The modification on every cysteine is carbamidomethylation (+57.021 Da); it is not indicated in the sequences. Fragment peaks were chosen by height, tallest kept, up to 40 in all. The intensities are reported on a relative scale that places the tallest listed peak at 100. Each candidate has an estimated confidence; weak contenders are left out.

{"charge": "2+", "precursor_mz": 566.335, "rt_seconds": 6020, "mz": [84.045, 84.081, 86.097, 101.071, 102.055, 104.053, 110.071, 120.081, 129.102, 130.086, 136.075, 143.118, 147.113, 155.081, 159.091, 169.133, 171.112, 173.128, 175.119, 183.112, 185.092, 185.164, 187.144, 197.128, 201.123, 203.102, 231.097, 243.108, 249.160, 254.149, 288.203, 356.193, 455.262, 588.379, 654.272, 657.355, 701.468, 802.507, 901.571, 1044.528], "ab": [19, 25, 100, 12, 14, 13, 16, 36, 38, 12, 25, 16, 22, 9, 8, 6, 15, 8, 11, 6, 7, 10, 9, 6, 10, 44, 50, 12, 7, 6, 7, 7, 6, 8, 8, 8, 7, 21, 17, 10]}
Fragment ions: y1 +K 147.113, y5 588.379, y6 +I 701.468, y7 +T 802.507, y8 +V 901.571, b2 +TE 231.097, y1-H2O 129.102, y1-NH3 130.086, a2 203.102, internal VT-CO 173.128, internal VT-H2O 183.112, internal VT 201.123, immonium E-H2O 84.045, immonium K-NH3 84.081, immonium L/I 86.097, immonium E 102.055
Best candidate: TEVTITNLIK
Probability correct: 99%
Modifications: none; Molecular formula: C50H90N12O17; Share of listed intensity explained: 60%; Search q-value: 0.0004; Protein match: Ras-specific guanine nucleotide-releasing factor 1 (Rasgrf1, P27671); Location: 177-186; Order taken from the database: T1-E2, T6-I9

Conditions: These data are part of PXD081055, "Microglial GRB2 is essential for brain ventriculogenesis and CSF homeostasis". Taxonomy: Mus musculus. Sample details: material: whole brain; genotype: microglia-specific Grb2 knockout (Cx3cr1-Cre Grb2 fl/fl); health: hydrocephalus. Enzyme used for proteolysis: trypsin. For these measurements the instrument was Q Exactive Plus and fragmentation was done by HCD.